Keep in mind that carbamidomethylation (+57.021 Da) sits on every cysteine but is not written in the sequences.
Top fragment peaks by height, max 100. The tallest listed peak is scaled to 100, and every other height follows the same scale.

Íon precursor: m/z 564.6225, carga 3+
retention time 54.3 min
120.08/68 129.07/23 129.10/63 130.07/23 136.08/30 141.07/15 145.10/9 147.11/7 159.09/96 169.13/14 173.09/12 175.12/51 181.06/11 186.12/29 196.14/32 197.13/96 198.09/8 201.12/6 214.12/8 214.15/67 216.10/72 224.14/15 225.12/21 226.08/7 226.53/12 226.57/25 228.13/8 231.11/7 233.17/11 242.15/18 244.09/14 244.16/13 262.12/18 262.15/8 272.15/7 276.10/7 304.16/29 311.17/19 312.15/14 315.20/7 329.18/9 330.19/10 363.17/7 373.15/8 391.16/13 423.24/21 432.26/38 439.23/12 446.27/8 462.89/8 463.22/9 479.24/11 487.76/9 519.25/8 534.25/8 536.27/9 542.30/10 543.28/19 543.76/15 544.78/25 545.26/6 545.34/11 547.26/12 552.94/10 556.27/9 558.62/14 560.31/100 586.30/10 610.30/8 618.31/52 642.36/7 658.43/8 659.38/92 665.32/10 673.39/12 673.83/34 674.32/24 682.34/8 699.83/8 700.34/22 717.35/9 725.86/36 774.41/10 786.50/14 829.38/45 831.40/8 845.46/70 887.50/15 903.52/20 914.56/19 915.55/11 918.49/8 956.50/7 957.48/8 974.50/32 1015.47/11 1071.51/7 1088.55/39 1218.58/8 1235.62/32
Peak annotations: y1 +R (175.12), y2 +E (304.16), y3 +K (432.26), y4 +Q (560.31), y5 +V (659.38), y5 2+ (330.19), y6 +W (845.46), y6 2+ (423.24), y7 +E (974.50), y7 2+ (487.76), y8 +N (1088.55), y8 2+ (544.78), y9 +F (1235.62), y9 2+ (618.31), y10 2+ +Q (682.34), y11 2+ +S (725.86), b2 +QL (242.15), b3 +S (329.18), y4-H2O (542.30), y4-NH3 2+ (272.15), y5-NH3 (642.36), y7-H2O (956.50), y7-NH3 (957.48), y7-NH3 2+ (479.24), y8-NH3 (1071.51), y8-NH3 2+ (536.27), y9-NH3 (1218.58), y10-NH3 2+ (673.83), b2-H2O (224.14), b2-NH3 (225.12), b3-H2O (311.17), b3-NH3 (312.15), b4-H2O (439.23), b5-H2O (586.30), b6-H2O (700.34), b7-H2O (829.38), b8-H2O (1015.47), a2 (214.15), p-H2O 3+ (558.62), int SQ-H2O (198.09), int LS (201.12), int SQ (216.10), int NE-H2O (226.08), int VQ (228.13), int NE (244.09), int FN (262.12), int SQF (363.17), int FNE-H2O (373.15), int FNE (391.16), immonium F (120.08), immonium W (159.09)
Best hit: QLSQFNEWVQKER
Probability correct: 0.99
PTMs: none; Calculated monoisotopic mass: 1690.8427 Da; Precursor error: +1.7 ppm; Cleavages seen: 11 of 12; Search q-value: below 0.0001

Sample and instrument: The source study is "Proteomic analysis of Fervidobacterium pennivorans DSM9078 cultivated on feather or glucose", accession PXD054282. Sample from Fervidobacterium pennivorans DSM 9078. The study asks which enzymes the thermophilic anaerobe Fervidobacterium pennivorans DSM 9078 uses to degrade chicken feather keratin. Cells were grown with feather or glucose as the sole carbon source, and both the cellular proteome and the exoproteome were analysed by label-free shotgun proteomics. Proteins were extracted by bead-beating, briefly run into SDS-PAGE as a single band, alkylated and digested with trypsin. Peptides were analysed on an Orbitrap Exploris 480 in data-dependent mode and quantified by spectral counting. The sample: strain: DSM 9078; genome: CP003260. Digestion enzyme: trypsin. These spectra were measured on Orbitrap Exploris 480.